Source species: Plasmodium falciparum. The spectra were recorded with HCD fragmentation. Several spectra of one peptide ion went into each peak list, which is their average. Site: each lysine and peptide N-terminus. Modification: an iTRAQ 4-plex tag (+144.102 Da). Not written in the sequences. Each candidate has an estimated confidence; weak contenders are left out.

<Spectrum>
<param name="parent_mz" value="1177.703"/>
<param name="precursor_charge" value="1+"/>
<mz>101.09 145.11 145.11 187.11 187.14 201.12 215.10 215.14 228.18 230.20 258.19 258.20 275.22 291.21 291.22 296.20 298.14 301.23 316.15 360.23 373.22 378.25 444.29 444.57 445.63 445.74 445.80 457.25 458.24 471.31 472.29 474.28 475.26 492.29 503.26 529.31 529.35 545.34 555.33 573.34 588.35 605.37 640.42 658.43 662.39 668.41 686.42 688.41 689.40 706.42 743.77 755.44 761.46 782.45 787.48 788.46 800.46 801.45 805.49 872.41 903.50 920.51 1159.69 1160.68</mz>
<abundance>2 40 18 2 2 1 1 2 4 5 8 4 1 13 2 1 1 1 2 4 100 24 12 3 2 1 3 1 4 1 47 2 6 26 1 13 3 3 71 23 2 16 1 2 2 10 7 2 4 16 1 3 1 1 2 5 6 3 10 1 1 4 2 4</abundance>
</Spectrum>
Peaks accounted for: y_1 = 291.21 | y_2 = 378.25 | y_3 = 492.29 | y_4 = 605.37 | y_5 = 706.42 | y_6 = 805.49 | y_7 = 920.51 | b_1 = 258.19 | b_2 = 373.22 | b_3 = 472.29 | b_4 = 573.34 | b_5 = 686.42 | b_6 = 800.46 | y_2-H2O = 360.23 | y_3-H2O = 474.28 | y_4-NH3 = 588.35 | y_5-H2O = 688.41 | y_5-NH3 = 689.40 | y_6-H2O = 787.48 | y_6-NH3 = 788.46 | y_7-NH3 = 903.50 | b_4-H2O = 555.33 | b_5-H2O = 668.41 | b_6-H2O = 782.45 | a_1 = 230.20 | a_3 = 444.29 | a_4 = 545.34 | a_5 = 658.43 | precursor-H2O = 1159.69 | precursor-NH3 = 1160.68 | internal DV-CO = 187.11 | internal TL-CO = 187.14 | internal VT = 201.12 | internal DV = 215.10 | internal TL = 215.14 | internal DVT-H2O = 298.14 | internal DVT = 316.15 | tag ion = 145.11
Putative IDs:
1. IDVTLNSK, probability 99%
Chemical formula: C46[13C]6H92N12[15N]2O16
Residues the ladder does not order: none